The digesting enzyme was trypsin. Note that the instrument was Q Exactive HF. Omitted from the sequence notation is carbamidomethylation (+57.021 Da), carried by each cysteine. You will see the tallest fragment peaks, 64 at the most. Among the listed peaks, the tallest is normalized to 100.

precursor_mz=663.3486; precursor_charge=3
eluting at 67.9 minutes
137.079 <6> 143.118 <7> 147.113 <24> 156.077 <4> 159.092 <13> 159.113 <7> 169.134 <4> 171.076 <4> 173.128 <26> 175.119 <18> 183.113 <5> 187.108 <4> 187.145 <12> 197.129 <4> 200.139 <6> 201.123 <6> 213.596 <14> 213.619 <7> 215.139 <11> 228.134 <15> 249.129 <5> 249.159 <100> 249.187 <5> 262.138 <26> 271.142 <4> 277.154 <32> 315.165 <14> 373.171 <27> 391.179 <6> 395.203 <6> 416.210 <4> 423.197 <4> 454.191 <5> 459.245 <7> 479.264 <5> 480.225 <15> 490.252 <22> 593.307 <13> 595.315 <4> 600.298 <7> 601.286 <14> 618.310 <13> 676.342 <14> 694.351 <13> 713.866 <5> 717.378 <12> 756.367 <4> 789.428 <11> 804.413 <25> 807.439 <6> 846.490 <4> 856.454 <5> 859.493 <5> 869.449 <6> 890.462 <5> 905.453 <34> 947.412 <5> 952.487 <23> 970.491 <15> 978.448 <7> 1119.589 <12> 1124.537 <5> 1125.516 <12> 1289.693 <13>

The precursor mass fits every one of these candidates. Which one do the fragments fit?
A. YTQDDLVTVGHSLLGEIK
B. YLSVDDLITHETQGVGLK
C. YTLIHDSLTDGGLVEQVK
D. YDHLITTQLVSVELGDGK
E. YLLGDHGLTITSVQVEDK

Option: E; peptide: YLLGDHGLTITSVQVEDK. Count the b and y ions that match: 1 for A, 5 for B, 1 for C, 4 for D and 16 for E.

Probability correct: 0.99
Labelled peaks: 249.159 [a2]; 905.453 [y8]; 277.154 [b2]; 373.171 [y3-18]; 262.138 [y2]; 804.413 [y7]; 147.113 [y1]; 952.487 [b9-18]; 490.252 [y4]; 970.491 [b9]; 228.134 [int. VQ]; 315.165 [int. SVQ]; 601.286 [y5-17]; 618.310 [y5]; 1289.693 [y12]; 717.378 [y6]; 1119.589 [y10]; 187.145 [int. LT-28]; 215.139 [int. LT]; 159.113 [int. SV-28]; 600.298 [y5-18]; 200.139 [int. VQ-28]; 869.449 [b8]; 391.179 [y3]; 856.454 [y16^2]; 713.866 [y13^2]; 197.129 [int. LT-18]; 187.108 [int. SV]; 416.210 [int. TSVQ]; 423.197 [int. LGDH]; 756.367 [b7]